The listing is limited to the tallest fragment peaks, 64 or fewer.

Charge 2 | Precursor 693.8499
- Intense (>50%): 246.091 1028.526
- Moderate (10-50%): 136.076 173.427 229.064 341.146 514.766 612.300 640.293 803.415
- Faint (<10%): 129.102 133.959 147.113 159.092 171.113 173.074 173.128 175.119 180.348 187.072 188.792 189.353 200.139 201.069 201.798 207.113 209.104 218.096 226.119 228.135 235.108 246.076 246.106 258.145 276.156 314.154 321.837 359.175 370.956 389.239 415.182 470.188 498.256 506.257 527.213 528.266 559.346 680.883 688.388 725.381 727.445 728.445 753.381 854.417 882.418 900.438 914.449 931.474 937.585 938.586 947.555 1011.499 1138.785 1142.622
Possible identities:
  MNIPQDEGLIEK, probability 99%
Mods: none
Molecular formula: C59H99N15O21S
Error: -0.6 ppm
Intensity explained: 71%
Cleavages seen: 9 of 11
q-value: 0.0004
Protein: glutathione transferase (BVRB_014820, A0A0J8DVG4)
Protein positions: 1-12
Species: Beta vulgaris
Fragment ions: 129.10 [y1-18], 147.11 [y1], 171.11 [internal GL], 187.07 [internal EG], 200.14 [internal NI-28], 218.10 [a2], 226.12 [internal PQ], 228.14 [internal NI], 229.06 [b2-17], 246.09 [b2], 258.15 [y2-18], 276.16 [y2], 341.15 [internal PQD], 359.18 [b3], 389.24 [y3], 415.18 [internal DEGL], 470.19 [internal PQDE], 506.26 [y9-17^2], 514.77 [y9^2], 527.21 [internal PQDEG], 559.35 [y5], 640.29 [internal PQDEGL], 688.39 [y6], 803.42 [y7], 914.45 [y8-17], 931.47 [y8], 1011.50 [y9-17], 1028.53 [y9]

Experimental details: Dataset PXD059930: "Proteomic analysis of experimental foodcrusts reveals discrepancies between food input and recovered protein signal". enzyme=trypsin. Setup: Orbitrap Fusion, HCD.